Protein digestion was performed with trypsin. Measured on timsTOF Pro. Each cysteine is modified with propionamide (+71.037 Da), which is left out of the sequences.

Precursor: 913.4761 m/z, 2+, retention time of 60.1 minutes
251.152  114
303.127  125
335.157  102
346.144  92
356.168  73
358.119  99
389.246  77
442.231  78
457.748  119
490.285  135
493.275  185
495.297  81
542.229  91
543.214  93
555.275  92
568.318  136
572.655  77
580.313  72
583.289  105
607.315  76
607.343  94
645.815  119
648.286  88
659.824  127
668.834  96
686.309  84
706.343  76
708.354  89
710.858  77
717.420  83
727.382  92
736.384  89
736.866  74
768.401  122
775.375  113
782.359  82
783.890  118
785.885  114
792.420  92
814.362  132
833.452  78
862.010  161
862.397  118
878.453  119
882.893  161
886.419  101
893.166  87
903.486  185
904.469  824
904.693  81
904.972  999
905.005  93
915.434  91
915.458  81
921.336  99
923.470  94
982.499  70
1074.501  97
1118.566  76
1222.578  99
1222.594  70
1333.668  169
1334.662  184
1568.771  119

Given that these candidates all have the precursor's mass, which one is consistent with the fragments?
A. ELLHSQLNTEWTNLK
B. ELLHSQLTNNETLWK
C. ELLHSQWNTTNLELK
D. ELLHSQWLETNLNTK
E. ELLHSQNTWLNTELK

Answer: E, ELLHSQNTWLNTELK.

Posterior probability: 99%
Assigned peaks: y3 = 389.246, y4 = 490.285, y6 = 717.420, y7 = 903.486, y9 = 1118.566, y11 = 1333.668, y13^2 = 792.420, b4 = 493.275, b5 = 580.313, b6 = 708.354, b8 = 923.470, b9^2 = 555.275, b11^2 = 668.834, b13^2 = 783.890, b11-H2O^2 = 659.824, b12-NH3^2 = 710.858, b13-NH3^2 = 775.375, prec-H2O^2 = 904.469, prec-NH3^2 = 904.972, internal LH = 251.152, y11 13C = 1334.662